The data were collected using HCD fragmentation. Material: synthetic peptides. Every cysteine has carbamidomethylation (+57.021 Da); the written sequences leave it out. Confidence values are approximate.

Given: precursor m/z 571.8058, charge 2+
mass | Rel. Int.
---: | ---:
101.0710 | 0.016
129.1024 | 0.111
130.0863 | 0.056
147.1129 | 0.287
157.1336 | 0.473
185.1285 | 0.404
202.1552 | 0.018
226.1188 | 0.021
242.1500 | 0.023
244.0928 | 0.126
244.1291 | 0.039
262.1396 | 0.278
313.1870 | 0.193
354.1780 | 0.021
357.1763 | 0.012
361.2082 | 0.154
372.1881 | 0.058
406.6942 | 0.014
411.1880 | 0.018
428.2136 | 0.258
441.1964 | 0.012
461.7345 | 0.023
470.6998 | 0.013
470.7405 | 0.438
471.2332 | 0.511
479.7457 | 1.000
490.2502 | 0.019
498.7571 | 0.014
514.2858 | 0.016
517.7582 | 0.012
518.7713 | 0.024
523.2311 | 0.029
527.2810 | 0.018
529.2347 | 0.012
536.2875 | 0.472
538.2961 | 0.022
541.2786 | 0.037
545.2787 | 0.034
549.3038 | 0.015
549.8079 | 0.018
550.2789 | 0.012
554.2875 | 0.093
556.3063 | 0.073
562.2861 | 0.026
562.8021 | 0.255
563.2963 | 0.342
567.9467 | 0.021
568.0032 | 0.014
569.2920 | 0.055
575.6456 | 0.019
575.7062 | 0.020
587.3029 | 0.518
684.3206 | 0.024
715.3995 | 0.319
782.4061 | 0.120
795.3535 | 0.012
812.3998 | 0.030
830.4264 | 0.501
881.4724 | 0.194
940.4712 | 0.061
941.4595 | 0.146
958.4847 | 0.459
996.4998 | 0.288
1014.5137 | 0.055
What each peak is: 147.1129 [y1], 262.1396 [y2], 361.2082 [y3], 490.2502 [y4], 587.3029 [y5], 715.3995 [y6], 830.4264 [y7], 958.4847 [y8], 479.7457 [y8^2], 536.2875 [y9^2], 185.1285 [b2], 313.1870 [b3], 428.2136 [b4], 556.3063 [b5], 782.4061 [b7], 881.4724 [b8], 996.4998 [b9], 498.7571 [b9^2], 129.1024 [y1-H2O], 130.0863 [y1-NH3], 244.1291 [y2-H2O], 569.2920 [y5-H2O], 940.4712 [y8-H2O], 941.4595 [y8-NH3], 470.7405 [y8-H2O^2], 471.2332 [y8-NH3^2], 527.2810 [y9-H2O^2], 411.1880 [b4-NH3], 538.2961 [b5-H2O], 157.1336 [a2], 562.8021 [precursor-H2O^2], 563.2963 [precursor-NH3^2], 242.1500 [int. LQ], 244.0928 [int. QD], 357.1763 [int. LQD], 372.1881 [int. QDK], 441.1964 [int. PEVD], 101.0710 [imm(Q)]
Candidate sequences:
* ALQDKPEVDK, 0.99
Mods: none | Chemical formula: C49H83N13O18 | Calculated mass: 1141.5979 Da | Bond coverage: 9 of 9 | Measured neutral mass: 1141.597 Da | Order taken from the database: none